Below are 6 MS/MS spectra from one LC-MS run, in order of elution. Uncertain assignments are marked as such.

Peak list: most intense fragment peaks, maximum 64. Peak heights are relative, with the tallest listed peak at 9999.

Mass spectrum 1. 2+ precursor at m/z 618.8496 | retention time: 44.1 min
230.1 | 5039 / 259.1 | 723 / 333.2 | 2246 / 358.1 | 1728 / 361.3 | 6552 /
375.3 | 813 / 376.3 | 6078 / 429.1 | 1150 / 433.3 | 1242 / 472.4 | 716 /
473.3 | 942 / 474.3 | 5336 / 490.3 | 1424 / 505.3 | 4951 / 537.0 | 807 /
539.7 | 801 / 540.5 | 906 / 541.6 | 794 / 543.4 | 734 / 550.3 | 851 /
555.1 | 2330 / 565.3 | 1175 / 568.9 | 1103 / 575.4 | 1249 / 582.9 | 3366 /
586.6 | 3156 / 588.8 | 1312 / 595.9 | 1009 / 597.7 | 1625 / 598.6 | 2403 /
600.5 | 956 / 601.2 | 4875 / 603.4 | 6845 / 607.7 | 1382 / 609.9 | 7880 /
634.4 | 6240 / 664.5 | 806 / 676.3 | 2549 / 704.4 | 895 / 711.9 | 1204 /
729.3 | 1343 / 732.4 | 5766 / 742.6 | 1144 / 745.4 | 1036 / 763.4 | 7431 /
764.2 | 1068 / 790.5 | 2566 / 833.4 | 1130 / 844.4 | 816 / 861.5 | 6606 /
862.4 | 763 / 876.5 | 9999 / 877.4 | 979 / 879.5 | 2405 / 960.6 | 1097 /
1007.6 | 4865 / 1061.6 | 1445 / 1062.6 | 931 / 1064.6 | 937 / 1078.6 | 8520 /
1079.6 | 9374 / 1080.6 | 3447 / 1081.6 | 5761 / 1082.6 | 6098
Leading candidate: unassigned
Measured neutral mass: 1235.685 Da

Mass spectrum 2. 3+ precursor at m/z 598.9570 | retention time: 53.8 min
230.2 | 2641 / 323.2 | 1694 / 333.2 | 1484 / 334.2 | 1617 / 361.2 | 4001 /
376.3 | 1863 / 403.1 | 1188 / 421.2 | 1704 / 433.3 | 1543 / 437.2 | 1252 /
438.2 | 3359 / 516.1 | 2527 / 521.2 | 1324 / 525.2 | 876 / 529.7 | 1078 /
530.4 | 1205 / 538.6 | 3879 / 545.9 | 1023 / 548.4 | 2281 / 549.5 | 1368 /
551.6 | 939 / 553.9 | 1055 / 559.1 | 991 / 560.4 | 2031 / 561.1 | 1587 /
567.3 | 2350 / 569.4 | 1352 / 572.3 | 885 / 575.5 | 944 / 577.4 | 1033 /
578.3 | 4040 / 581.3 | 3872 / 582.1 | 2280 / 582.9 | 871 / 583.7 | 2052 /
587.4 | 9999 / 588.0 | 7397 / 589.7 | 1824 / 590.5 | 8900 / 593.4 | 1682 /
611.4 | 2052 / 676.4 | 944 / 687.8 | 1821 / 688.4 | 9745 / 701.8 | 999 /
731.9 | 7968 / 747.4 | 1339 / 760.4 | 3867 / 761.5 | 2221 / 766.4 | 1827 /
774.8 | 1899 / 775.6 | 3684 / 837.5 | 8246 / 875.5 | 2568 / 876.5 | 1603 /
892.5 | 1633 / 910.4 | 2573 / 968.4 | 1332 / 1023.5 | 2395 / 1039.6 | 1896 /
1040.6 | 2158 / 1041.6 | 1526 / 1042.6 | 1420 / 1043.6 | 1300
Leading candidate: no peptide assigned
Measured neutral mass: 1793.849 Da

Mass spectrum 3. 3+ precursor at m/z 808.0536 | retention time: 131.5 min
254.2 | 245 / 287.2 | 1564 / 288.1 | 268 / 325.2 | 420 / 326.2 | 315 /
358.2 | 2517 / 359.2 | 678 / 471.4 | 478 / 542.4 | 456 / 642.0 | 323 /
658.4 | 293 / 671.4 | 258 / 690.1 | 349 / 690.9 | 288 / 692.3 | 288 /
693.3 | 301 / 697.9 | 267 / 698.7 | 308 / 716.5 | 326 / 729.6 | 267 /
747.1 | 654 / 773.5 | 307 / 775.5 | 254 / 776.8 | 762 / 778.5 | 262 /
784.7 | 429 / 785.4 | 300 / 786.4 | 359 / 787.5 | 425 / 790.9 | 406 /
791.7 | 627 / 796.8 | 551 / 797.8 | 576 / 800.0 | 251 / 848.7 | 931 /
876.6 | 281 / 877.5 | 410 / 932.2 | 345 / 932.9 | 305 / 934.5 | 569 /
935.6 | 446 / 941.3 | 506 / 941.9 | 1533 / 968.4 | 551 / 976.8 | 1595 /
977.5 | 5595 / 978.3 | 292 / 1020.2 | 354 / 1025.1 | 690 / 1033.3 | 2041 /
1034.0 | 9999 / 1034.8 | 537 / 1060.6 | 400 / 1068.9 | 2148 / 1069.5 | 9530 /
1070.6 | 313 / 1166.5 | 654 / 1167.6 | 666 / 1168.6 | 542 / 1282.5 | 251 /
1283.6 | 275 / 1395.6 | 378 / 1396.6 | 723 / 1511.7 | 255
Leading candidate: not identified
Measured neutral mass: 2421.139 Da

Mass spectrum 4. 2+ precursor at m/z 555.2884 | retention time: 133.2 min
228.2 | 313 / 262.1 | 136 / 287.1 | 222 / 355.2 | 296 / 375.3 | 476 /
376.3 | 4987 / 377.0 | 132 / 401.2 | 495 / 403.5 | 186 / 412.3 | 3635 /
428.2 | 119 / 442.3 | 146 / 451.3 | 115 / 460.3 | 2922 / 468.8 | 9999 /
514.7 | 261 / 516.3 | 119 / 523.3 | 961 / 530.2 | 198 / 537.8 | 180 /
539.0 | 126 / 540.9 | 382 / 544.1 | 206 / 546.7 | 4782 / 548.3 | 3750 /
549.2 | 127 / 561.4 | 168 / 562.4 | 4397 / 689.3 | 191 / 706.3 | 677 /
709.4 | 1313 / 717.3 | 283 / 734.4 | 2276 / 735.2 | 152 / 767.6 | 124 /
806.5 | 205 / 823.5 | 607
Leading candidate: [+42.0106]-MVGAM[+15.9949]WK[+229.1629] (medium, 70%)
Measured neutral mass: 1108.562 Da
Annotated peaks: 376.3: y1 | 401.2: b4 | 468.8: y6(2+) | 546.7: parent-H2O(2+) | 548.3: b5 | 549.2: b5 M+1 | 562.4: y2 | 706.3: a6 | 709.4: y3 | 717.3: b6-NH3 | 734.4: b6 | 735.2: b6 M+1

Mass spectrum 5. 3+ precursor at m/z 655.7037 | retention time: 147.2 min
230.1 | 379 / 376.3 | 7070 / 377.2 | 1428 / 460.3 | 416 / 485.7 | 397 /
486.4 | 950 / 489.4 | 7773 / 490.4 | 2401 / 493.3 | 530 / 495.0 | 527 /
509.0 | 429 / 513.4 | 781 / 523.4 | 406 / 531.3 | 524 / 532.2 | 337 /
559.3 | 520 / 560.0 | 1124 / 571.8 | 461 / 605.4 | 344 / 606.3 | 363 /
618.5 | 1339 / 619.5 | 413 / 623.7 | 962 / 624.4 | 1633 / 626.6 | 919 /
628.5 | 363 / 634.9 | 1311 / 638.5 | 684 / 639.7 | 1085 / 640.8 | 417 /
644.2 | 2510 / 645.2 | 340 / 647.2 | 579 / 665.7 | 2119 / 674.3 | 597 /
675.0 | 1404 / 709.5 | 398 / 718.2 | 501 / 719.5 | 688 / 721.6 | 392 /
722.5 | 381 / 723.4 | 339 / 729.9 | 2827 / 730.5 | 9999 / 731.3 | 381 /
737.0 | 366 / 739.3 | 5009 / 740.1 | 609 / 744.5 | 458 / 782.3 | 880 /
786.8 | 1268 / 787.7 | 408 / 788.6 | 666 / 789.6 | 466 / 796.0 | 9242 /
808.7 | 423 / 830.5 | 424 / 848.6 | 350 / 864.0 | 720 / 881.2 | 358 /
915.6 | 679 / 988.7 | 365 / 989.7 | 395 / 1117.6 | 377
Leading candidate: no reliable match
Measured neutral mass: 1964.089 Da

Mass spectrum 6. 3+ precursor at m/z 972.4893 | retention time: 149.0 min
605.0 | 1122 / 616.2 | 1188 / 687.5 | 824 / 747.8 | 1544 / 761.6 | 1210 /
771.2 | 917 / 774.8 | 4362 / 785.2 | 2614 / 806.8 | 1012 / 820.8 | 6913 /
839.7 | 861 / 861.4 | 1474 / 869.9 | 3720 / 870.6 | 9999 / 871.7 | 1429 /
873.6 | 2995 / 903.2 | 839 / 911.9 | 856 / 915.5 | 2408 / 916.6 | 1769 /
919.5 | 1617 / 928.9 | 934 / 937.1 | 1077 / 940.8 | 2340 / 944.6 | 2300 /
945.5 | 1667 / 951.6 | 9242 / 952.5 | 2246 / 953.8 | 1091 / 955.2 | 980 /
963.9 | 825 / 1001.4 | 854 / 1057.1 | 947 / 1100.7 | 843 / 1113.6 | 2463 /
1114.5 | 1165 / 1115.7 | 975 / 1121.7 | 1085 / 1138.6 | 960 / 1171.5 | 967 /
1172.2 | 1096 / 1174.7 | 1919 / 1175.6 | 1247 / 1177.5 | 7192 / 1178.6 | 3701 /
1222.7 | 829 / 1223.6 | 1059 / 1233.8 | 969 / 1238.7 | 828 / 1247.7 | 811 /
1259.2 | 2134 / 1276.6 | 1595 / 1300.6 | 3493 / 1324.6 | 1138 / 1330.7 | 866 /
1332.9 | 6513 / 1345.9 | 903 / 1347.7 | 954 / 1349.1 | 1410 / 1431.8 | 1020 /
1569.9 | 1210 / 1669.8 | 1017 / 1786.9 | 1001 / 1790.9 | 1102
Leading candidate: none found
Measured neutral mass: 2914.446 Da

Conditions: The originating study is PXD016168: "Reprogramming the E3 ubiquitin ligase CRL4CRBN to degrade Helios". Sample organism: Homo sapiens. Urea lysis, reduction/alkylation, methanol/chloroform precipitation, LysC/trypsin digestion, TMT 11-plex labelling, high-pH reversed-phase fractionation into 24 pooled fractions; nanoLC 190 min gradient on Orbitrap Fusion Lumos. Conditions of this sample: run type: fraction series; strain: Jurkat; material: cells; health: T-cell acute lymphoblastic leukemia cell line; time: 4 hours; tmt channels: vehicle (DMSO) x3, ALV1 1 µM, ALV2 1 µM; fraction: 10. Protein digestion was performed with trypsin. Mass spectrometer: Orbitrap Fusion Lumos. Fragmentation method: CID. The fragment scans are low resolution (about ±0.5 m/z).